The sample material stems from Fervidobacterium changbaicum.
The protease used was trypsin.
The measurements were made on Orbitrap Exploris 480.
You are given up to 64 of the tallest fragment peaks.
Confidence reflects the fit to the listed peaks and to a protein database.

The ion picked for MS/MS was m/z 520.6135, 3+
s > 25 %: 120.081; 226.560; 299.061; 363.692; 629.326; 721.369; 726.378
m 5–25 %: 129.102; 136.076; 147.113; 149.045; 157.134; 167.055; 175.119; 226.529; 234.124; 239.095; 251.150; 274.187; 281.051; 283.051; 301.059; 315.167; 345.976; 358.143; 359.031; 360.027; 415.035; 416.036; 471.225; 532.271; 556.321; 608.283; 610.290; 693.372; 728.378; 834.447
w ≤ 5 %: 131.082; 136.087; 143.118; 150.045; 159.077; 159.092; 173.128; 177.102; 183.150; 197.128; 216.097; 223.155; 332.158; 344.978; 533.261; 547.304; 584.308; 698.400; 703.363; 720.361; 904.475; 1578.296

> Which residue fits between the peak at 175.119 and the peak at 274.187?
The match is valine (V): gap 99.068, residue mass 99.068.

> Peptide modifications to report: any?
No, none.

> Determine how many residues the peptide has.
Peptide length = 13 residues.

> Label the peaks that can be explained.
y1 175.119, y2 274.187, y4 532.271, y5 629.326, y5++ 315.167, y6 726.378, y6++ 363.692, b2 251.150, b5 608.283, b6 721.369, b7 834.447, b6-H2O 703.363, a2 223.155, a6 693.372, internal-PME 358.143, internal-PMEL 471.225, internal-PMELL 584.308

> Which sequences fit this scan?
  LHPMELLPPEEVR (99%)

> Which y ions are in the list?
y1, y2, y4, y5 and y6.

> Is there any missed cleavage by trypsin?
The peptide contains none.

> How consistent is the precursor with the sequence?
Since the calculated m/z is 520.6132, the error works out to +0.6 ppm.

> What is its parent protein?
DNA mismatch repair protein MutL (CBS1_07410, A0ABX5QT01), residues 404 to 416.